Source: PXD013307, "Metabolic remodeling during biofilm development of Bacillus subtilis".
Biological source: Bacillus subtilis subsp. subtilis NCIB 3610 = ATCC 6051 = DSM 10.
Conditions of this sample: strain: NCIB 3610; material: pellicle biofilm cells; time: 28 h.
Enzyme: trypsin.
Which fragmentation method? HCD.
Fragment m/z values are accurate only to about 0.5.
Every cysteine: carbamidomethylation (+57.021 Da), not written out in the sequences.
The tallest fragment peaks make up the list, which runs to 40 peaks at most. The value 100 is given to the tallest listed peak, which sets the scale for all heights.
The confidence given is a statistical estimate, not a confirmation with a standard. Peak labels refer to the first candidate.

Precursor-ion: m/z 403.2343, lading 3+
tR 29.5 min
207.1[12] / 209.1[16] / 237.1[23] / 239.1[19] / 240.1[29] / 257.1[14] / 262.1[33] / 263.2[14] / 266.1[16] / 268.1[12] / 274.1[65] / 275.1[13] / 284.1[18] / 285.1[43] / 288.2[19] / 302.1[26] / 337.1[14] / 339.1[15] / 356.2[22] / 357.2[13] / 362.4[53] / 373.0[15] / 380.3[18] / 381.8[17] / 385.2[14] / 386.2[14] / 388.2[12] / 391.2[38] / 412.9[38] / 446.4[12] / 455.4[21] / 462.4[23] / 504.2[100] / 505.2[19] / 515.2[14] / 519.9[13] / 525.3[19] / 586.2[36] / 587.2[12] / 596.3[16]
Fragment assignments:
288.2  y2 +LR
515.2  y4 +NI
586.2  y5 +A
362.4  y6++ +H
412.9  y7++ +T
462.4  y8++ +V
285.1  b3 +GNI
268.1  b3-NH3
257.1  a3
587.2  y5 13C
Leading candidate: GNIVTHANILR, probability 99%
Formula: C52H90N18O15
Calculated monoisotopic mass: 1206.6833 Da
Precursor mass error: -1.8 ppm
Intensity explained: 28%
From protein: Surfactin synthase subunit 1 (srfAA, P27206)
Residues: 1665-1675
Taxon: Bacillus subtilis
Measured neutral mass: 1206.681 Da